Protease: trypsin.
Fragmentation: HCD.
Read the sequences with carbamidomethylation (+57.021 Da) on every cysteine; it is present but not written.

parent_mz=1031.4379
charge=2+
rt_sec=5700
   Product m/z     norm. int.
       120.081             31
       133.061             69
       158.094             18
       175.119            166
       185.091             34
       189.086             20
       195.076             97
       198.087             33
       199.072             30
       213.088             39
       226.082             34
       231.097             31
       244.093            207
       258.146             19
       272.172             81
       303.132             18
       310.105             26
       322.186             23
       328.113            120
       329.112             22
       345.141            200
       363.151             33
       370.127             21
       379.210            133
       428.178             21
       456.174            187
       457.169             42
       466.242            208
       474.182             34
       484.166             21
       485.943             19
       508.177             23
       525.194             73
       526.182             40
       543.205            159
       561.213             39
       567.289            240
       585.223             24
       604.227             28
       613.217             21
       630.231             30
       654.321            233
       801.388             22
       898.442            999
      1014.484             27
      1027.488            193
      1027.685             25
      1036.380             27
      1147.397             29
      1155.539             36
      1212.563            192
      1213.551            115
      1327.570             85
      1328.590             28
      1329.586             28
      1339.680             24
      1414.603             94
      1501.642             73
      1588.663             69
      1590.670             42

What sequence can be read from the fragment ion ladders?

With a charge of 2+, the precursor at m/z 1031.4379 amounts to 2060.861 Da as a neutral molecule.

y ions, from the C-terminus, starting at water plus a proton (19.018):
y1 175.119: +156.101 = R
y2 322.186: +147.067 = F
y3 379.210: +57.024 = G
y4 466.242: +87.032 = S
y5 567.289: +101.047 = T
y6 654.321: +87.032 = S
y7 801.388: +147.067 = F
y8 898.442: +97.054 = P
y9 1027.488: +129.046 = E
y10 1155.539: +128.051 = Q
y11 1212.563: +57.024 = G
y12 1327.570: +115.007 = D
y13 1414.603: +87.033 = S
y14 1501.642: +87.039 = S
y15 1588.663: +87.021 = S
Delta mass, final y ion to intact peptide (MH+): 473.21 = an unread stretch

b fragments, read from the N-terminus, starting with one proton (1.007):
b2 231.097: +230.090 = possibly E + T, or M + V (order not shown)
b4 474.182: +243.085 = possibly D + Q, or E + N, or G + W (order not shown)
b5 561.213: +87.031 = S

So far the sequence reads {230.090}{243.085}SSSDGQEPFSTSGFR, with masses in place of the unread parts.

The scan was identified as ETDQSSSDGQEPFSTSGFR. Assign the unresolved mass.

The gap of 230.090 is ET, calculated 230.090.
The gap of 243.085 is DQ, calculated 243.086.
Peptide mass: 2060.856 Da (calculated).

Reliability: 99%
Interpreted peaks: 175.119 (y(1) +R), 322.186 (y(2) +F), 379.210 (y(3) +G), 466.242 (y(4) +S), 567.289 (y(5) +T), 654.321 (y(6) +S), 801.388 (y(7) +F), 898.442 (y(8) +P), 1027.488 (y(9) +E), 1155.539 (y(10) +Q), 1212.563 (y(11) +G), 1327.570 (y(12) +D), 1414.603 (y(13) +S), 1501.642 (y(14) +S), 1588.663 (y(15) +S), 231.097 (b(2) +ET), 474.182 (b(4) +DQ), 561.213 (b(5) +S), 158.094 (y(1)-NH3), 213.088 (b(2)-H2O), 328.113 (b(3)-H2O), 456.174 (b(4)-H2O), 543.205 (b(5)-H2O), 630.231 (b(6)-H2O), 1147.397 (b(11)-NH3), 189.086 (int(ST)), 244.093 (int(DQ)), 303.132 (int(QSS)), 345.141 (int(TDQ)), 120.081 (imm(F))